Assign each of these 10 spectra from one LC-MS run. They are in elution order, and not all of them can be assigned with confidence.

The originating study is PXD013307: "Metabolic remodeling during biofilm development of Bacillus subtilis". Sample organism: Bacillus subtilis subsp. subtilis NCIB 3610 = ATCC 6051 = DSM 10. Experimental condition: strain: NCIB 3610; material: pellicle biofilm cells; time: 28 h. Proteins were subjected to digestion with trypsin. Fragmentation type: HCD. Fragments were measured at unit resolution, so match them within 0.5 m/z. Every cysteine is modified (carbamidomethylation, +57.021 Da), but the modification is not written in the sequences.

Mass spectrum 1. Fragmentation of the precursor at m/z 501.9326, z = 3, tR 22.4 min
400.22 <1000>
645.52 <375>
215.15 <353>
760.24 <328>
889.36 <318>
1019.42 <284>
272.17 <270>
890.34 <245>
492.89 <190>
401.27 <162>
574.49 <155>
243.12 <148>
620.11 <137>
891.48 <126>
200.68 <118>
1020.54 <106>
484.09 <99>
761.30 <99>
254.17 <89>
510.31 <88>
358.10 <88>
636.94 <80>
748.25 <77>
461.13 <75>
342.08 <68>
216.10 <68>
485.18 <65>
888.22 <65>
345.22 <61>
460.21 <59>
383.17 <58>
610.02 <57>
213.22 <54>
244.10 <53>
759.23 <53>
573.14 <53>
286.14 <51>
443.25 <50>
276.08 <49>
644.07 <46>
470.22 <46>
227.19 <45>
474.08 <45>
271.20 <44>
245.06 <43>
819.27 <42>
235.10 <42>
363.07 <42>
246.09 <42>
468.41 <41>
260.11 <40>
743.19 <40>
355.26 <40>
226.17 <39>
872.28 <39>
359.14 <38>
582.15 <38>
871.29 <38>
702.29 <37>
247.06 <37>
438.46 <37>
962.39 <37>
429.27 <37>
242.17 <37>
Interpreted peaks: [(400.22, "y3"), (645.52, "y11++"), (215.15, "b2"), (1019.42, "y8"), (401.27, "y3 isotope"), (574.49, "y9++"), (243.12, "b5++"), (200.68, "y3++"), (1020.54, "y8 isotope"), (510.31, "y8++"), (610.02, "y10++")]
Top hit: TLAAKPDEYDPRK, probability 99%
Molecular formula: C66H106N18O22
Peptide ends: one end was not made by the enzyme

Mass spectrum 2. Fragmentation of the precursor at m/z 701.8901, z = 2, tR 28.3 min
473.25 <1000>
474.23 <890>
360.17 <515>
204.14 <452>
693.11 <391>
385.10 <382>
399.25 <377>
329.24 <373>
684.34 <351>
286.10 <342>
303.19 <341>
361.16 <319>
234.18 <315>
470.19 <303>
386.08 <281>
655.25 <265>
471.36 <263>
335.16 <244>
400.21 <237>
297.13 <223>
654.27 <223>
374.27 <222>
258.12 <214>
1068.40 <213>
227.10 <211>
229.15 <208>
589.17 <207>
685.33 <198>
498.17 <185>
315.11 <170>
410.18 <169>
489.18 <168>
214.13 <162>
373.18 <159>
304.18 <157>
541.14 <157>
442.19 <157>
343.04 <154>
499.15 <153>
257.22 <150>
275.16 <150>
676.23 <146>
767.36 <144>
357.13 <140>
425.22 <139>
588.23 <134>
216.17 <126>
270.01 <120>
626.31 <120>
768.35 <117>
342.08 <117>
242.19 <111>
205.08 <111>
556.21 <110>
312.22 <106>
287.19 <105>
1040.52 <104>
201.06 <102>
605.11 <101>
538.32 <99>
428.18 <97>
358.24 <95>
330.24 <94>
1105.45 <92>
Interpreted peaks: [(329.24, "b3"), (234.18, "y2"), (335.16, "y3"), (654.27, "b6"), (214.13, "b2"), (541.14, "b5"), (442.19, "b4"), (767.36, "b7"), (425.22, "b4-NH3"), (216.17, "y2-H2O"), (312.22, "b3-NH3")]
Top hit: RGDIVIINGETSK via the M+1 peak, probability 95% / RGDIVIIN[Deamidated]GETSK, probability 5%
Molecular formula: C59H104N18O21

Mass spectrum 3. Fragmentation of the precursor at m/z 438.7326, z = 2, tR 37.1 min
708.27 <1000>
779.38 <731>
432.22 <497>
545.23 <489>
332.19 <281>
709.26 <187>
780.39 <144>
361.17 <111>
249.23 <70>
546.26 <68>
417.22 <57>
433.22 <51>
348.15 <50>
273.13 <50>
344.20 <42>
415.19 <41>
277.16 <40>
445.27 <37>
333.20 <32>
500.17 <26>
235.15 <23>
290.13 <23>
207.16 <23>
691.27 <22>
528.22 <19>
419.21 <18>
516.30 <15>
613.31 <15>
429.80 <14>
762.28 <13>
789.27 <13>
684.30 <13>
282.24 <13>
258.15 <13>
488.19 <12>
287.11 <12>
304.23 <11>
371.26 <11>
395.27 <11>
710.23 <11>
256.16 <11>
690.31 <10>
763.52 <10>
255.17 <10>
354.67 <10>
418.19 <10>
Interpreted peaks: [(708.27, "y6"), (779.38, "y7"), (432.22, "y4"), (545.23, "y5"), (332.19, "b3"), (709.26, "y6 isotope"), (780.39, "y7 isotope"), (361.17, "y3"), (546.26, "y5 isotope"), (417.22, "a4"), (433.22, "y4 isotope"), (344.20, "y3-NH3"), (415.19, "y4-NH3"), (445.27, "b4"), (290.13, "y2"), (691.27, "y6-NH3")]
Top hit: PAYLAADR, probability 99%
Molecular formula: C39H61N11O12
Peptide ends: one end was not made by the enzyme

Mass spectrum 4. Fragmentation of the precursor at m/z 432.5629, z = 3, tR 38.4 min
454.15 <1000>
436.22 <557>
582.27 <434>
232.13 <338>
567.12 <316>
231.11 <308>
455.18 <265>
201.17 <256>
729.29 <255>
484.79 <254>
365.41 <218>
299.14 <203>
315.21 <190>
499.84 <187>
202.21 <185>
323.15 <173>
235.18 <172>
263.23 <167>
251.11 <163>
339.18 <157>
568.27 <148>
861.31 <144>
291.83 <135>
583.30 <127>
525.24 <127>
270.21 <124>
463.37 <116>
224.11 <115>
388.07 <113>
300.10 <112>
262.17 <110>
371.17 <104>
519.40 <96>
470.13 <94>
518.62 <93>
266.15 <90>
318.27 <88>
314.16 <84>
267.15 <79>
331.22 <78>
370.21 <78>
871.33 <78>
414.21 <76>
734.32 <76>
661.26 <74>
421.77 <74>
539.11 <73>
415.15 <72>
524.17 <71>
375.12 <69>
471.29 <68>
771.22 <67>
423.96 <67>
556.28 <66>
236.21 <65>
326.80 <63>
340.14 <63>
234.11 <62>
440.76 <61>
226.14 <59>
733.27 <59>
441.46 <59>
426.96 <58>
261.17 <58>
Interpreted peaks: [(454.15, "b4"), (582.27, "y5"), (567.12, "b5"), (455.18, "b4 isotope"), (729.29, "y6"), (365.41, "y6++"), (263.23, "y4++"), (339.18, "b3-H2O"), (568.27, "b5 isotope"), (291.83, "y5++"), (583.30, "y5 isotope"), (525.24, "y4"), (224.11, "b2-H2O"), (388.07, "y3"), (371.17, "y3-NH3"), (470.13, "y8++"), (518.62, "b9++ or y9-H2O++"), (370.21, "y3-H2O"), (421.77, "y7++"), (771.22, "b7")]
Top hit: QLDD[Dehydrated]IFGHQIK, probability 85% / QLD[Dehydrated]DIFGHQIK, probability 5%
Molecular formula: C59H90N16O17

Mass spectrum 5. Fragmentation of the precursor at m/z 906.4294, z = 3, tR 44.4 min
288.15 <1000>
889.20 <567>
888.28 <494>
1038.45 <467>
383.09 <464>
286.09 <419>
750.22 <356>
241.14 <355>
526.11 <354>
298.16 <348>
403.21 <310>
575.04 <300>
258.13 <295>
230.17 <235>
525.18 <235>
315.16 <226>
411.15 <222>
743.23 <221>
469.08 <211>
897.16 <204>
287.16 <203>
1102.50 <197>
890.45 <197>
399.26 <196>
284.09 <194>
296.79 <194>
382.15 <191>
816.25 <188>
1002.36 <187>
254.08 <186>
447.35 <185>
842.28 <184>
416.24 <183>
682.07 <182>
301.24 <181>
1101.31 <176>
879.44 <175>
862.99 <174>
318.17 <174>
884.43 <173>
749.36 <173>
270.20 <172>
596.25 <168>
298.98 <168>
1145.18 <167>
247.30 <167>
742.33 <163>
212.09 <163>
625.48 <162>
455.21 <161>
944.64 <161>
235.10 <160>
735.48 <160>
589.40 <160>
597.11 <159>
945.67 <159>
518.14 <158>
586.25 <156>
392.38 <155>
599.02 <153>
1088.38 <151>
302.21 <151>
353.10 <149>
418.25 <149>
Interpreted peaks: [(288.15, "y2"), (1038.45, "y17++"), (750.22, "y12++"), (403.21, "y3"), (258.13, "b2"), (230.17, "a2"), (525.18, "b5-H2O"), (315.16, "b3"), (411.15, "b4-NH3"), (1002.36, "y8"), (270.20, "y2-H2O"), (1145.18, "y19++"), (742.33, "y6"), (518.14, "y4")]
Top hit: QEGLDVSVETCPHYVLFSHDDLR via the M+1 peak, probability 99%
Molecular formula: C118H178N32O40S

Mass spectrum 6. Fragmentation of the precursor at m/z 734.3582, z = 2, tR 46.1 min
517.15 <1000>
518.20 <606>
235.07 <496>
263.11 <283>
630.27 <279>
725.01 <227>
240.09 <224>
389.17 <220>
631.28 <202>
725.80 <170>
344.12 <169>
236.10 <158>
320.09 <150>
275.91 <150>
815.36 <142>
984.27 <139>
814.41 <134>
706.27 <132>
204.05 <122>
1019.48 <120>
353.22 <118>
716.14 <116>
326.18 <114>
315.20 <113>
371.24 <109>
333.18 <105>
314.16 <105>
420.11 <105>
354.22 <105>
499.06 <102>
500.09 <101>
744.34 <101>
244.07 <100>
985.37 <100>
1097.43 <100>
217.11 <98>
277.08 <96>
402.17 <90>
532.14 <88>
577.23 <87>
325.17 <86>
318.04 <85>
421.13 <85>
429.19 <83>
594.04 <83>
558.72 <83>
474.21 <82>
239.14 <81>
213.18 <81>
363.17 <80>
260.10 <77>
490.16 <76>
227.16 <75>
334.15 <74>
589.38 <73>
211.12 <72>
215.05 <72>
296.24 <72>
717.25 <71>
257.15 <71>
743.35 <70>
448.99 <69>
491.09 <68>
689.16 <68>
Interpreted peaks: [(517.15, "y5"), (235.07, "a2"), (263.11, "b2"), (630.27, "y6"), (725.01, "p-H2O++"), (320.09, "b3"), (814.41, "y8"), (706.27, "b7-H2O"), (204.05, "y2"), (1019.48, "a10"), (333.18, "y3"), (420.11, "y4"), (402.17, "y4-H2O"), (363.17, "y7-H2O++"), (743.35, "y7"), (448.99, "b4")]
Top hit: MMGEGFAIIPSEGK via the M+1 peak, probability 99%
Molecular formula: C64H103N15O20S2

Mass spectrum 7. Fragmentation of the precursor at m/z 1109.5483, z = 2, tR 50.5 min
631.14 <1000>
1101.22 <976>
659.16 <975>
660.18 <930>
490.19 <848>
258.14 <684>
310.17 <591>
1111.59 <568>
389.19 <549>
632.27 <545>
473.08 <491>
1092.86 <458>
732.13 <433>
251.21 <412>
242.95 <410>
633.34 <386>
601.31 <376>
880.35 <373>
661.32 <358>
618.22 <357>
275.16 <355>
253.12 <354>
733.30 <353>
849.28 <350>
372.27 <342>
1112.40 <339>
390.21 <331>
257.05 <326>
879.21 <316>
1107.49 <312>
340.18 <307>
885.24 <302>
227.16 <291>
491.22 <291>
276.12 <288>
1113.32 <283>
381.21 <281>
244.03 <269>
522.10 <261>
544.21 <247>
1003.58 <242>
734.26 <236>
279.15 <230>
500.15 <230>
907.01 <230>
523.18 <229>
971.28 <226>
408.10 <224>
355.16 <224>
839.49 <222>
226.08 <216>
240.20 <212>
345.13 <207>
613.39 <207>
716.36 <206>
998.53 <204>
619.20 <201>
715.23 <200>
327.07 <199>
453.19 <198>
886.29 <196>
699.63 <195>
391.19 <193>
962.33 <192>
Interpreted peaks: [(659.16, "b5"), (490.19, "y4"), (1111.59, "b9"), (389.19, "y3"), (251.21, "a2"), (880.35, "y7"), (618.22, "y5"), (275.16, "y2"), (733.30, "y6"), (1112.40, "b9 isotope"), (1107.49, "y9"), (885.24, "b7"), (491.22, "y4 isotope"), (522.10, "b4"), (279.15, "b2"), (613.39, "b10++"), (716.36, "y6-NH3"), (998.53, "b8"), (715.23, "y6-H2O"), (886.29, "b7 isotope")]
Top hit: MFQDHPELLNIFN[Deamidated]QTNQK, probability 40% / MFQDHPELLNIFNQTNQK via the M+1 peak, probability 25% / MFQDHPELLNIFNQTN[Deamidated]QK, probability 15% / MFQDHPELLNIFNQ[Deamidated]TNQK, probability 5%

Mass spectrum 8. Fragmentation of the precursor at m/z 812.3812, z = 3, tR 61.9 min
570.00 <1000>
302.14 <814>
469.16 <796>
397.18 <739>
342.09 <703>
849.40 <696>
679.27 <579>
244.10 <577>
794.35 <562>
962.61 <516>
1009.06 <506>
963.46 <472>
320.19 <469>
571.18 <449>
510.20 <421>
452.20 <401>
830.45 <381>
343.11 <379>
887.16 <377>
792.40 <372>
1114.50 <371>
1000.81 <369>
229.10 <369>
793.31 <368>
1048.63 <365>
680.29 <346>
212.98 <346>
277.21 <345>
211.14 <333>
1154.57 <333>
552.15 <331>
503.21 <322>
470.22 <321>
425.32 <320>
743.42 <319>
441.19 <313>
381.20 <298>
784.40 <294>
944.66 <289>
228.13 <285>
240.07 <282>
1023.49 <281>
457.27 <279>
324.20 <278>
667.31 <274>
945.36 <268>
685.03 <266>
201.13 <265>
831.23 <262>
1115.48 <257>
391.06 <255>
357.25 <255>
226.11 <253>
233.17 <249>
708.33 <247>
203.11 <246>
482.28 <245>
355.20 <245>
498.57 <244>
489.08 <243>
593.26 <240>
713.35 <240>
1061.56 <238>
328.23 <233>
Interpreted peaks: [(320.19, "b3"), (830.45, "y14++"), (887.16, "y15++"), (1154.57, "y9"), (944.66, "y16++"), (1023.49, "y8"), (489.08, "y4")]
Top hit: STMVQDIGEFATMMQQFKADR via the M+1 peak, probability 80%

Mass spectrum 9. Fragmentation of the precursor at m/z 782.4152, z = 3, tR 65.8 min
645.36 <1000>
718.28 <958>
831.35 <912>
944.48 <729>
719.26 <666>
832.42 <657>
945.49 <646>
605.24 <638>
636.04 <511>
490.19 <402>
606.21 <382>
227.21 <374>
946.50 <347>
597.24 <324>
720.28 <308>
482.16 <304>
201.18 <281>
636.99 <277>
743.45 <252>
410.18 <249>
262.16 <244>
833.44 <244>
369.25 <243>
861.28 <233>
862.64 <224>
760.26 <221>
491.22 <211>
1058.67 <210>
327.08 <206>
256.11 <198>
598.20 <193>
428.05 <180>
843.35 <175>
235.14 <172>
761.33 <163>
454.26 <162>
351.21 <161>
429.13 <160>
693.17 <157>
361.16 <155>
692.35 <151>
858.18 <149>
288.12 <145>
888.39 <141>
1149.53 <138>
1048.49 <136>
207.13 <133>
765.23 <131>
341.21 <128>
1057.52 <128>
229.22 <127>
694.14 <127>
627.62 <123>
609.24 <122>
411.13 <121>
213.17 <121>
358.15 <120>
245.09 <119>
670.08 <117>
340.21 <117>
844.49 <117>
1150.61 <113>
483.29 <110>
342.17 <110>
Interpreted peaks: [(718.28, "y6"), (831.35, "y7"), (944.48, "y8"), (605.24, "y5"), (490.19, "y4"), (597.24, "b6"), (482.16, "b5"), (262.16, "y2"), (369.25, "b4"), (861.28, "b8"), (760.26, "b7"), (256.11, "b3"), (843.35, "b8-H2O"), (454.26, "a5"), (361.16, "y3"), (692.35, "b13-H2O++"), (1057.52, "y9"), (245.09, "y2-NH3"), (844.49, "b8-H2O isotope"), (483.29, "b5 isotope")]
Top hit: PASLLDYTPDNTLLILDEVSR, probability 99%
Molecular formula: C104H169N25O36

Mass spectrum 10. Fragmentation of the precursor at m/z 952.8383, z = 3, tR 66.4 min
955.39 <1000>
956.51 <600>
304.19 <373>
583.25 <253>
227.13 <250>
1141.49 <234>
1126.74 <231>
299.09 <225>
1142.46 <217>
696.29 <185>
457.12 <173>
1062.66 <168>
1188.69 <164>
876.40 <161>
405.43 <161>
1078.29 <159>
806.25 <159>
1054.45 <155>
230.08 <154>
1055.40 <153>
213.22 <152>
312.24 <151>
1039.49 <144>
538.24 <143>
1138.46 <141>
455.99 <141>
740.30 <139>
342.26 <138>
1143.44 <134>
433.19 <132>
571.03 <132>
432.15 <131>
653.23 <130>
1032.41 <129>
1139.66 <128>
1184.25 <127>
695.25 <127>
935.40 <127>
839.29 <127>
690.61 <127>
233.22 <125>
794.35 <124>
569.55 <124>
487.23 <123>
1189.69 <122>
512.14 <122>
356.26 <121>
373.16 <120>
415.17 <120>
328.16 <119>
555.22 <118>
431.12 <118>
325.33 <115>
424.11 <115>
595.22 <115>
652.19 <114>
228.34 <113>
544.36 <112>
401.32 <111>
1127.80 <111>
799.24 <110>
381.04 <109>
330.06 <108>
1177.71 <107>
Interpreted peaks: [(955.39, "y7"), (956.51, "y7 isotope"), (304.19, "y2"), (583.25, "b5"), (1141.49, "y9"), (696.29, "b6"), (405.43, "b7++"), (1054.45, "y8"), (1039.49, "b9"), (695.25, "y5"), (794.35, "b14++")]
Top hit: KQQVVLLDDVFSITQSVPYYLDER via the M+1 peak, probability 90%
Molecular formula: C130H203N31O41